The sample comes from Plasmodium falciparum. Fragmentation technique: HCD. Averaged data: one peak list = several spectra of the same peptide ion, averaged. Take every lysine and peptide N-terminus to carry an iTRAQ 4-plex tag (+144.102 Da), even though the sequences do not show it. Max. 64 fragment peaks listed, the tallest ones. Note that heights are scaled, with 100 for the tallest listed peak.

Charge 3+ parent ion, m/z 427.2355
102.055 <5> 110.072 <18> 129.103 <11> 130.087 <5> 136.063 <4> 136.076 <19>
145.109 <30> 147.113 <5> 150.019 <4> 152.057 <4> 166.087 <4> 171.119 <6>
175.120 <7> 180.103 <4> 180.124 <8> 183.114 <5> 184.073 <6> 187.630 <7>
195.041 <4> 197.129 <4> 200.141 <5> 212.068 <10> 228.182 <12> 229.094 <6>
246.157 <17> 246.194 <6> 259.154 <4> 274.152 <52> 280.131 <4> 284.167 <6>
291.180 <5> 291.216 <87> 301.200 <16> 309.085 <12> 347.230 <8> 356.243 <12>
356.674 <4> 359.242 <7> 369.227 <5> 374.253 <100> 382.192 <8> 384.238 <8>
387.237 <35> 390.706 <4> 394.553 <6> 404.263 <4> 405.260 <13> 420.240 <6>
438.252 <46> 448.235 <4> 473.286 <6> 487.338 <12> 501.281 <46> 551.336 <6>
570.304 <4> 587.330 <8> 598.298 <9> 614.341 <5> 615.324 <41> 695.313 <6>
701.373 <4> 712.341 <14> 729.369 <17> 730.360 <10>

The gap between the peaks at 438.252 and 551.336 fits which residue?
gap=113.084; residue=leucine or isoleucine (L/I); residue mass=113.084

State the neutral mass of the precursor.
1278.685 Da, found by subtracting 1.00728 from the m/z and multiplying the difference by 3.

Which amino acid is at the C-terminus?
The residue is lysine (K).

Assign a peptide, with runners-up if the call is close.
EINNNIM(+15.99)K (prob. 0.99)

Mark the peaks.
102.055 is imm E | 145.109 is whole tag | 229.094 is int(NN) | 246.157 is a1 | 274.152 is b1 | 291.216 is y1 | 359.242 is a2 | 369.227 is b2-H2O | 374.253 is y2-CH4SO | 387.237 is b2 | 420.240 is y2-H2O | 438.252 is y2 | 473.286 is a3 | 487.338 is y3-CH4SO | 501.281 is b3 | 551.336 is y3 | 587.330 is a4 | 598.298 is b4-NH3 | 615.324 is b4 | 701.373 is a5 | 712.341 is b5-NH3 | 729.369 is b5 | 730.360 is b5+i